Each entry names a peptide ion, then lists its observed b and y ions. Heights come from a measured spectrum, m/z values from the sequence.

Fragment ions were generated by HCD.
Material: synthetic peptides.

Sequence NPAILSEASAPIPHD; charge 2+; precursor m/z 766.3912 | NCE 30
134.04: 8 y1 | 212.10: 60 b2 | 271.10: 12 y2 | 283.14: 66 b3 | 368.16: 100 y3 | 396.22: 39 b4
509.31: 12 b5 | 578.29: 28 y5 | 649.33: 8 y6 | 709.37: 3 y14²⁺ | 725.38: 3 b7 | 736.36: 10 y7
796.42: 4 b8 | 807.40: 9 y8 | 936.44: 13 y9 | 954.49: 4 b10 | 1023.47: 29 y10 | 1136.56: 28 y11
1249.64: 8 y12 | 1320.68: 5 y13

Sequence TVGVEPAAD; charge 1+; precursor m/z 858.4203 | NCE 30
201.12: 9 b2 | 205.08: 4 y2 | 258.14: 12 b3 | 276.12: 7 y3 | 357.21: 11 b4 | 373.17: 100 y4
486.26: 10 b5 | 502.21: 8 y5 | 654.35: 3 b7 | 658.30: 2 y7 | 725.38: 3 b8

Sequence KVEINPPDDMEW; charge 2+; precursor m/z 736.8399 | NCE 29
205.10: 80 y1 | 228.17: 5 b2 | 334.14: 8 y2 | 357.21: 6 b3 | 465.18: 1 y3 | 470.30: 18 b4
504.75: 4 b9²⁺ | 584.34: 38 b5 | 634.79: 2 b11²⁺ | 681.39: 11 b6 | 792.29: 10 y6 | 889.34: 100 y7
893.47: 6 b8 | 1003.38: 4 y8 | 1008.50: 34 b9 | 1139.54: 29 b10 | 1268.58: 43 b11